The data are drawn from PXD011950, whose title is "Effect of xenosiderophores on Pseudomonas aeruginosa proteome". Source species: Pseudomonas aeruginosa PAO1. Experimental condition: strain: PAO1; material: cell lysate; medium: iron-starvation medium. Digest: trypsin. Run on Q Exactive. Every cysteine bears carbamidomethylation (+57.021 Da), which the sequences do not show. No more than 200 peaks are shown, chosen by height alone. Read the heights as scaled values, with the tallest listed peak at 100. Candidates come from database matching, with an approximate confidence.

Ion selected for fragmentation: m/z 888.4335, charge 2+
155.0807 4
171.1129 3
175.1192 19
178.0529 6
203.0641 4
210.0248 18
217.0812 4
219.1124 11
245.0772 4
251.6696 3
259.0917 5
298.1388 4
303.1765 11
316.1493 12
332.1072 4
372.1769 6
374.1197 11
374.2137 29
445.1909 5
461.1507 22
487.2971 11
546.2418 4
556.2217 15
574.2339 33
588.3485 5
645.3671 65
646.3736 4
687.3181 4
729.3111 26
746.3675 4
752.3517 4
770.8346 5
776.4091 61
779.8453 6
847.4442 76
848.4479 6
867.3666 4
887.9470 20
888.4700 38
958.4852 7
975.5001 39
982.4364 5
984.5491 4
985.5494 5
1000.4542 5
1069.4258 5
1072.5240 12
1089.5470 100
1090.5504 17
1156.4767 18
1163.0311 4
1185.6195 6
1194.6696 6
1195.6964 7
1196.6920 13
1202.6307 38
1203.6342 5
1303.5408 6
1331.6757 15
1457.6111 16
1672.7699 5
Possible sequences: {"ISDEELNQAMGTIAQR": "confident, 99%"}
Modified residues: none; Chemical formula: C72H122N22O28S; Mass error: +0.3 ppm; Backbone bonds with an ion: 13 of 15; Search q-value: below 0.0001; Protein match: Chaperone SurA (surA, Q9I5U3); Residues: 83-98; Taxon: Pseudomonas aeruginosa; Order taken from the database: I1-D3
Annotated peaks: 175.1192 [y1], 203.0641 [SD internal], 217.0812 [DE-28 internal], 245.0772 [DE internal], 259.0917 [EE internal], 298.1388 [b3-18], 303.1765 [y2], 316.1493 [b3], 332.1072 [SDE internal], 372.1769 [EEL internal], 374.1197 [DEE internal], 374.2137 [y3], 445.1909 [b4], 461.1507 [SDEE internal], 487.2971 [y4], 546.2418 [a5], 556.2217 [b5-18], 574.2339 [b5], 588.3485 [y5], 645.3671 [y6], 646.3736 [y6+i], 687.3181 [b6], 776.4091 [y7], 847.4442 [y8], 848.4479 [y8+i], 958.4852 [y9-17], 975.5001 [y9], 982.4364 [b9-18], 1000.4542 [b9], 1072.5240 [y10-17], 1089.5470 [y10], 1090.5504 [y10+i], 1202.6307 [y11], 1203.6342 [y11+i], 1331.6757 [y12]
Probable second peptide in the scan: FATPGFSSDDADDLYR (2+), giving 219.1124 [b2], 752.3517 [y6], 1156.4767 [y10], 1303.5408 [y11], 1457.6111 [y13]